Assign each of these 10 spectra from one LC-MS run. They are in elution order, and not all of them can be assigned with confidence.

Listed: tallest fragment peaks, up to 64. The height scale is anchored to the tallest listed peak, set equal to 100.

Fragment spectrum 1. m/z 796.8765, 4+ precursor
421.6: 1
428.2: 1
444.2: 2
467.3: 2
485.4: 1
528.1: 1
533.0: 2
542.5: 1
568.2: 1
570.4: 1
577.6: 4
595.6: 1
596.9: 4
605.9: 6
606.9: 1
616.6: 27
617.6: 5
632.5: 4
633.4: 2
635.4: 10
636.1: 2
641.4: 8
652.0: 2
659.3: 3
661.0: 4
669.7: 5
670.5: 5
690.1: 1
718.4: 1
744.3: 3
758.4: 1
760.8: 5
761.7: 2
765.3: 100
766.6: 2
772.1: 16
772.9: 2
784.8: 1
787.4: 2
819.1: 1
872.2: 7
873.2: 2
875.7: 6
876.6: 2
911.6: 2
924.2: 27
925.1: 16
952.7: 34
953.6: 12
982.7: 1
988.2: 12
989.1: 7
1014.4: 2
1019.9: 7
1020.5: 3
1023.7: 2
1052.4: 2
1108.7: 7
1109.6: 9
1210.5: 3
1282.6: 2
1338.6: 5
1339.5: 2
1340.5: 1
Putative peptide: GAP[Oxidation]GEKGEGGP[Oxidation]P[Oxidation]GAAGPP[Oxidation]GGSGP[Oxidation]AGPP[Oxidation]GPQGVKGER - outside chance; or GAP[Oxidation]GEKGEGGP[Oxidation]P[Oxidation]GAAGPP[Oxidation]GGSGPAGPP[Oxidation]GP[Oxidation]QGVKGER - outside chance; or GAP[Oxidation]GEKGEGGP[Oxidation]P[Oxidation]GAAGPP[Oxidation]GGSGPAGP[Oxidation]P[Oxidation]GPQGVKGER - outside chance
Marked peaks for the first candidate: {"y20++": 924.2, "y20+++": 616.6, "y21++": 952.7, "y21+++": 635.4, "y22++": 988.2, "y22+++": 659.3, "y25++": 1108.7, "b14+": 1210.5, "b14++": 605.9, "b15++": 641.4, "b16+": 1338.6, "b16++": 669.7, "b16+ M+1": 1339.5}

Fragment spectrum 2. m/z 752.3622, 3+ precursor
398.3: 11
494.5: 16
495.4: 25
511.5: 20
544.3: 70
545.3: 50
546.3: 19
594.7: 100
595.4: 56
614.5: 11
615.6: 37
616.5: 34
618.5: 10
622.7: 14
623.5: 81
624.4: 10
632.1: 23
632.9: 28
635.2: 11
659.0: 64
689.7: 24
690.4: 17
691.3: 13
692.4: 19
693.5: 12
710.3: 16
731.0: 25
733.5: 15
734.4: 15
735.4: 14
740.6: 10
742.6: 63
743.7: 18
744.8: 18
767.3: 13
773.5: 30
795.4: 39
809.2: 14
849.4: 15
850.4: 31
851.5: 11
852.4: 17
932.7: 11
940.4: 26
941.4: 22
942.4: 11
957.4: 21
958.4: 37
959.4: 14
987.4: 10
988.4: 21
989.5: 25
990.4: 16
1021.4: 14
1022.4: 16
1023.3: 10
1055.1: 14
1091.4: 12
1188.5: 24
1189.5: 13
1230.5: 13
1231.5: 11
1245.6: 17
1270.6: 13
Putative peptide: GEGGPP[Oxidation]GAAGPP[Oxidation]GGSGPAGPP[Oxidation]GPQGVK - outside chance; or GEGGPP[Oxidation]GAAGPP[Oxidation]GGSGPAGPPGP[Oxidation]QGVK - outside chance
Marked peaks for the first candidate: {"y8+": 795.4, "y9+": 852.4, "y18++": 773.5, "y19++": 809.2, "b9+": 710.3, "b10+": 767.3, "b14+": 1091.4, "b16++": 618.5, "b19++": 731.0, "b26++": 1055.1, "b9-H2O+": 692.4, "b5+ or y8++": 398.3}

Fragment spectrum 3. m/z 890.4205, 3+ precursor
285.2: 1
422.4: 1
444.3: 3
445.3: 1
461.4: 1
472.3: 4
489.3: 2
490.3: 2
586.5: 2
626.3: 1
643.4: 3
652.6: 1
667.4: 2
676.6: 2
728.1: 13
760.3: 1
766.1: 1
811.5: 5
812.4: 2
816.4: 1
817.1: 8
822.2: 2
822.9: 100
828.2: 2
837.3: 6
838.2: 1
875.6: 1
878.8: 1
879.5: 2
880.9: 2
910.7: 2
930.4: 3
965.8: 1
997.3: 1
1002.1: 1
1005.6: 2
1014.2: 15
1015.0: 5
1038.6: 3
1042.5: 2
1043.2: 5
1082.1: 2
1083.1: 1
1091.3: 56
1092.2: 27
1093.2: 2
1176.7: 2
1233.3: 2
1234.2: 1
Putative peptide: GFP[Oxidation]GNPGPP[Oxidation]GSP[Oxidation]GAAGHQGAVGSP[Oxidation]GPAGPR - outside chance
Marked peaks: {"y7+": 667.4, "y9+": 811.5, "y12+": 1038.6, "y23++": 1014.2, "y25++": 1091.3, "y25+++": 728.1, "y27++": 1176.7, "y28++": 1233.3, "y28+++": 822.9, "b5+": 489.3, "b7+": 643.4, "b5-NH3+": 472.3, "y9+ M+1": 812.4}

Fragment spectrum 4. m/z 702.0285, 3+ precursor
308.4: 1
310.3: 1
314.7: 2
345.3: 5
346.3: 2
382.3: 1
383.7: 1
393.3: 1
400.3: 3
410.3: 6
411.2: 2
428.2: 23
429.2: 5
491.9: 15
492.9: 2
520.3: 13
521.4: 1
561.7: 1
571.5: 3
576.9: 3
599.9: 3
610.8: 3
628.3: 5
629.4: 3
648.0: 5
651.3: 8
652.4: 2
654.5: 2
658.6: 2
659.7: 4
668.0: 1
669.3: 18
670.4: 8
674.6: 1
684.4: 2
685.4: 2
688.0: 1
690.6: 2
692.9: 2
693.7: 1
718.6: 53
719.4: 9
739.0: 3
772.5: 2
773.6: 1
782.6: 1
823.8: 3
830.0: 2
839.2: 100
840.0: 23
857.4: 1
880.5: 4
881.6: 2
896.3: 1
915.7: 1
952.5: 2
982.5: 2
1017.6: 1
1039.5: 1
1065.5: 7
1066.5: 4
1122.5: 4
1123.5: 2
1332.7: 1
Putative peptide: GSP[Oxidation]GLP[Oxidation]GAP[Oxidation]GLIGPP[Oxidation]GSP[Oxidation]GIP[Oxidation]GR - uncertain
Marked peaks: {"y3+": 345.3, "y6+": 628.3, "y6++": 314.7, "y10++": 491.9, "y11+": 1039.5, "y11++": 520.3, "y12++": 576.9, "y15++": 718.6, "y18++": 839.2, "b5+": 428.2, "b8+": 669.3, "b11+": 952.5, "b12+": 1065.5, "b13+": 1122.5, "b17++": 739.0, "b19++": 823.8, "b20++": 880.5, "b5-H2O+": 410.3, "b8-H2O+": 651.3, "a5+": 400.3, "b5-H2O+ M+1": 411.2, "b5+ M+1": 429.2, "y6+ M+1": 629.4, "b8-H2O+ M+1": 652.4, "b8+ M+1": 670.4, "b12+ M+1": 1066.5, "b13+ M+1": 1123.5}

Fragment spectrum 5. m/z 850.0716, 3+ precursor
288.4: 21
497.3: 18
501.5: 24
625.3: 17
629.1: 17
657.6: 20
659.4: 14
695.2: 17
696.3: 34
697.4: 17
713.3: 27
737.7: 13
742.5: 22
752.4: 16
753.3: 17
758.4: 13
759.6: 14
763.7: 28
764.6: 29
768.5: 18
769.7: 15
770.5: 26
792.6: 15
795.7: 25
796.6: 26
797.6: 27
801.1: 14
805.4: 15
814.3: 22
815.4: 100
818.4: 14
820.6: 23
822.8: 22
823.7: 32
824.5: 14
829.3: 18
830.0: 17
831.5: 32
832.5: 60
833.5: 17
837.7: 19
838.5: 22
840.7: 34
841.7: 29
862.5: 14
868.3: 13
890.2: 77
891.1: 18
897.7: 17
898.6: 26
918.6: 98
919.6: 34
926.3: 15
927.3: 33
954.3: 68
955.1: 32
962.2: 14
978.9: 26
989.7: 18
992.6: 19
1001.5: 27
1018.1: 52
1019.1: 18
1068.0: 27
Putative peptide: GNDGAVGAAGPP[Oxidation]GPTGPTGPP[Oxidation]GFP[Oxidation]GAAGAK - outside chance; or GNDGAVGAAGPPGP[Oxidation]TGPTGPP[Oxidation]GFP[Oxidation]GAAGAK - outside chance
Marked peaks for the first candidate: {"y11+": 1001.5, "y11++": 501.5, "y14++": 629.1, "y15++": 657.6, "y20++": 890.2, "y21++": 918.6, "y22++": 954.3, "y23++": 989.7, "y24++": 1018.1, "b9+": 713.3, "b10+": 770.5, "b9-NH3+": 696.3, "b10-H2O+": 752.4, "b10-NH3+": 753.3, "b9-NH3+ M+1": 697.4}

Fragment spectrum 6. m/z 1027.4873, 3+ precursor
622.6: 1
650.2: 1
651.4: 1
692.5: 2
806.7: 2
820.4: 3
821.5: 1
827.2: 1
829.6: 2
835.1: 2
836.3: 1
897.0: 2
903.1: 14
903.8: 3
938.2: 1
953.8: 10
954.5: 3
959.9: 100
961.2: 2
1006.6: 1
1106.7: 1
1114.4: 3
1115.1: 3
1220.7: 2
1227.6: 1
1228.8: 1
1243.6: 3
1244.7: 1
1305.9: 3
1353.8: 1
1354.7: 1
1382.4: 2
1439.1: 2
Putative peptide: GFP[Oxidation]GPP[Oxidation]GPDGLPGSM[Oxidation]GPP[Oxidation]GTP[Oxidation]SVDHGFLVTR - outside chance; or GFP[Oxidation]GPP[Oxidation]GPDGLPGSM[Oxidation]GP[Oxidation]P[Oxidation]GTPSVDHGFLVTR - outside chance; or GFP[Oxidation]GPPGPDGLP[Oxidation]GSM[Oxidation]GPP[Oxidation]GTP[Oxidation]SVDHGFLVTR - outside chance
Marked peaks for the first candidate: {"y11+": 1243.6, "y15++": 806.7, "y22++": 1114.4, "y27+++": 903.1, "y28++": 1382.4, "y29+++": 959.9, "y29-H2O+++": 953.8, "y11+ M+1": 1244.7}

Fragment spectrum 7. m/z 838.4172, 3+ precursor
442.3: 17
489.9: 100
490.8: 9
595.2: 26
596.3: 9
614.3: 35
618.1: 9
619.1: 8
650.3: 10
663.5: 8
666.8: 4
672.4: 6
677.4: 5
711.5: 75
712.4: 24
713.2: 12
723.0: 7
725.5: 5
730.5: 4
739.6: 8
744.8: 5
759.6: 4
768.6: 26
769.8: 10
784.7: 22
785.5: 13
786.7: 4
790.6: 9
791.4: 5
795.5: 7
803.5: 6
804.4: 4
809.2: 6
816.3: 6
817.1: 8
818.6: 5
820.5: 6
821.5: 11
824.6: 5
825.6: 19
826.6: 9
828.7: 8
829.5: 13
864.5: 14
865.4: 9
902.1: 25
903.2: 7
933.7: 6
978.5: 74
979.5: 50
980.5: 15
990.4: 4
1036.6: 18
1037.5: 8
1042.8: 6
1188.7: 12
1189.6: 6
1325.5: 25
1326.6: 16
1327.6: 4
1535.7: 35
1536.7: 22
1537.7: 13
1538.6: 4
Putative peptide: GEP[Oxidation]GPPVDVDSC[Carbamidomethyl]VPIPGLP[Oxidation]GVP[Oxidation]GPR - outside chance
Marked peaks: {"y4+": 442.3, "y7+": 711.5, "y8+": 824.6, "y10+": 978.5, "y10++": 489.9, "y12+": 1188.7, "y12++": 595.2, "y16++": 825.6, "b7+": 650.3, "b13+": 1325.5, "b13++": 663.5, "b15+": 1535.7, "b15++": 768.6, "b18++": 902.1, "b21++": 1036.6, "b9+ or y9-NH3+": 864.5, "y7+ M+1": 712.4, "y12+ M+1": 1189.6, "b13+ M+1": 1326.6, "b15+ M+1": 1536.7}

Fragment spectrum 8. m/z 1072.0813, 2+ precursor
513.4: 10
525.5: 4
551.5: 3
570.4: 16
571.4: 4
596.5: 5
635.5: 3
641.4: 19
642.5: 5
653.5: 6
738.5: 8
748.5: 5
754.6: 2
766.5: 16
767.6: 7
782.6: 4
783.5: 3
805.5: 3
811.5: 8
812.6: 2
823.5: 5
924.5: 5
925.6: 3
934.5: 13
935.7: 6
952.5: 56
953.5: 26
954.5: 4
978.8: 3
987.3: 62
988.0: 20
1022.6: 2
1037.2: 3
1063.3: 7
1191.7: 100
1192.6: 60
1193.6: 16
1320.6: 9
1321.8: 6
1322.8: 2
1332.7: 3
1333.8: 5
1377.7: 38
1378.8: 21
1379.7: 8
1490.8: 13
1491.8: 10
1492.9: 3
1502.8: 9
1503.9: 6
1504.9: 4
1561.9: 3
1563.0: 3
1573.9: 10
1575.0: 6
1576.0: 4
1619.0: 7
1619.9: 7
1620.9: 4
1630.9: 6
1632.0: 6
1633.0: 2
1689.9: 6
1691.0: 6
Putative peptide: GLP[Oxidation]GIAGALGEP[Oxidation]GPLGIAGPP[Oxidation]GAR - uncertain; or GLP[Oxidation]GIAGALGEPGP[Oxidation]LGIAGPP[Oxidation]GAR - outside chance
Marked peaks for the first candidate: {"y5+": 513.4, "y6+": 570.4, "y7+": 641.4, "y8+": 754.6, "y9+": 811.5, "y13+": 1191.7, "y13++": 596.5, "y14+": 1320.6, "y15+": 1377.7, "y16+": 1490.8, "y17+": 1561.9, "y18+": 1619.0, "y19+": 1689.9, "y22++": 987.3, "b6+": 525.5, "b8+": 653.5, "b9+": 766.5, "b10+": 823.5, "b11+": 952.5, "b15+": 1332.7, "b17+": 1502.8, "b18+": 1573.9, "b19+": 1630.9, "b9-H2O+": 748.5, "b10-H2O+": 805.5, "b11-H2O+": 934.5, "a9+": 738.5, "precursor-H2O++": 1063.3, "y6+ M+1": 571.4, "y7+ M+1": 642.5, "b9+ M+1": 767.6, "y9+ M+1": 812.6, "b11-H2O+ M+1": 935.7, "b11+ M+1": 953.5, "y13+ M+1": 1192.6, "y14+ M+1": 1321.8, "y15+ M+1": 1378.8, "y16+ M+1": 1491.8, "b17+ M+1": 1503.9, "y17+ M+1": 1563.0, "b18+ M+1": 1575.0, "y18+ M+1": 1619.9, "b19+ M+1": 1632.0, "y19+ M+1": 1691.0}

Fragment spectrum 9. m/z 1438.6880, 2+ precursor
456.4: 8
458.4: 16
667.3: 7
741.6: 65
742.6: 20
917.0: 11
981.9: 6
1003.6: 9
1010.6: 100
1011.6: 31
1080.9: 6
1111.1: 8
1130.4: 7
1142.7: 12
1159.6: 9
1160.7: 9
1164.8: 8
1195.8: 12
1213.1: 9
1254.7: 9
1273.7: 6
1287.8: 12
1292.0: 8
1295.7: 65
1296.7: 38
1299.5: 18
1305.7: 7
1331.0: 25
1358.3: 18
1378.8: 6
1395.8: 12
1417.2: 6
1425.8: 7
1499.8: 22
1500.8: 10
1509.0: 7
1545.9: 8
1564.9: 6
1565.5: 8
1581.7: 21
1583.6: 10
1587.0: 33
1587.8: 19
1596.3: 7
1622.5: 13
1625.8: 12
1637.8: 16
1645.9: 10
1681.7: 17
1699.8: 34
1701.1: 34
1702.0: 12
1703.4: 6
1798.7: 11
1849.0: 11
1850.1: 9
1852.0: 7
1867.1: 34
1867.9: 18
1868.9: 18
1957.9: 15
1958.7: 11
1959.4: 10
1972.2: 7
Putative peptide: GPDSFTDAEGTVISGFP[Oxidation]GDP[Oxidation]GVP[Oxidation]GLP[Oxidation]GLR - uncertain
Marked peaks: {"y4+": 458.4, "y7+": 741.6, "y10+": 1010.6, "y13+": 1295.7, "y15+": 1499.8, "y16+": 1587.0, "y17+": 1699.8, "b16+": 1581.7, "b19+": 1867.1, "y12-H2O+": 1164.8, "y14-NH3+": 1425.8, "b12-H2O+": 1159.6, "b13-NH3+": 1273.7, "b19-H2O+": 1849.0, "y7+ M+1": 742.6, "y10+ M+1": 1011.6, "y13+ M+1": 1296.7, "y15+ M+1": 1500.8, "y16+ M+1": 1587.8, "b19-H2O+ M+1": 1850.1}

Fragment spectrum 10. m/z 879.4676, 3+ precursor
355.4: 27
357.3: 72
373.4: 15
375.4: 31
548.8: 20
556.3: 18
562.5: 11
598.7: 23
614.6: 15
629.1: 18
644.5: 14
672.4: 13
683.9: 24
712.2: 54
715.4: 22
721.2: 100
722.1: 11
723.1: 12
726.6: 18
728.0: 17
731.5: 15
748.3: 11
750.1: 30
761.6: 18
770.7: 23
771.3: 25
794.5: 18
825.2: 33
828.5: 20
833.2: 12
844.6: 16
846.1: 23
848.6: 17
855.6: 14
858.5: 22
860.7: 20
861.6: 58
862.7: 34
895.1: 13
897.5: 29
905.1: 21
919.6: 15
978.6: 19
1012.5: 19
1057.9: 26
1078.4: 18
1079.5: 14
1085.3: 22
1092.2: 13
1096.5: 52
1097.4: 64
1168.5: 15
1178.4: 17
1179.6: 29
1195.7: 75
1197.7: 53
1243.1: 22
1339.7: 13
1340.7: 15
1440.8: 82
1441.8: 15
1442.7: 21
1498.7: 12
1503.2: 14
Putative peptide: NANPSELEQ[Deamidated]IVPSPAFILAAESLPK - outside chance; or NANPSELEQIVPSPAFILAAESLPK picked at isotope +1 - outside chance
Marked peaks for the first candidate: {"y3+": 357.3, "y6+": 644.5, "y7+": 715.4, "y8+": 828.5, "y12++": 629.1, "y13++": 672.4, "y14+": 1440.8, "y14++": 721.2, "y15++": 770.7, "y19++": 1012.5, "b8+": 855.6, "b16++": 848.6, "b17++": 905.1, "y5-NH3+": 556.3, "y14-H2O++": 712.2, "b11-NH3+": 1179.6, "b10+ or b21++": 1097.4, "y14+ M+1": 1441.8}

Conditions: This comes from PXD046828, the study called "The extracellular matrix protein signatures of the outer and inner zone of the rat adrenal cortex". The sample derives from Rattus norvegicus. The study compares the extracellular matrix proteome of the outer fraction (capsule, subcapsular cells and zona glomerulosa) and the inner fraction (zona fasciculata/reticularis) of the rat adrenal cortex after decellularization. Samples from male and female rats (three pooled samples per sex and fraction, five animals each) were also compared by sex using label-free quantification. Experimental condition: strain: Sprague-Dawley; extract: decellularized extracellular matrix; sex: female. The protease here was trypsin. The mass spectrometer used was LTQ Orbitrap Velos, with CID as the fragmentation method. Fragments were measured at unit resolution, so match them within 0.5 m/z.